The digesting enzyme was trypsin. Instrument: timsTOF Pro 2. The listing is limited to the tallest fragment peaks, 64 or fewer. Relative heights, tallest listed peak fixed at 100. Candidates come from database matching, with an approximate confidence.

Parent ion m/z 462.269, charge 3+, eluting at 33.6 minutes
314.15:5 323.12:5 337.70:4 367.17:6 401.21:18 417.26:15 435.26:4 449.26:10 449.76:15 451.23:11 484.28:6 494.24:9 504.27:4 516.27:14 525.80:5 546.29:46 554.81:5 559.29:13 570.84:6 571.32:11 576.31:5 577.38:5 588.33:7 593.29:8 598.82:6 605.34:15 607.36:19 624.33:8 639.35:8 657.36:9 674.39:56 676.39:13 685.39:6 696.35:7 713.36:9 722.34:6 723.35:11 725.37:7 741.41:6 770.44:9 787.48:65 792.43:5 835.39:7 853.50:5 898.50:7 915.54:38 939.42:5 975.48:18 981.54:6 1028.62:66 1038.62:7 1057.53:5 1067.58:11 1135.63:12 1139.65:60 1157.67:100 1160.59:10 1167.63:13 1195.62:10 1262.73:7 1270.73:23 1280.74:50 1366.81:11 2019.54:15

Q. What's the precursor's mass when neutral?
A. Take the m/z, subtract 1.00728, multiply what remains by 3, and you get 1383.785 Da.

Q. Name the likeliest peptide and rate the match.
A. NLELQLKENKR (very strong)

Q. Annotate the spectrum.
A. y9+ 1157.67; y8+ 1028.62; y6+ 787.48; y9-H2O+ 1139.65; y5+ 674.39; y4+ 546.29; y7+ 915.54; y10+ 1270.73; y3+ 417.26; y7-NH3++ 449.76; y7-H2O++ 449.26; y5-NH3+ 657.36; y6-NH3+ 770.44; y7-NH3+ 898.50; y5++ 337.70

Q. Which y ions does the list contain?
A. y3, y4, y5, y6, y7, y8, y9 and y10.

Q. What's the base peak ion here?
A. The signal at m/z 1157.67 corresponds to y9+, namely the last 9 residues (ELQLKENKR), charge 1+.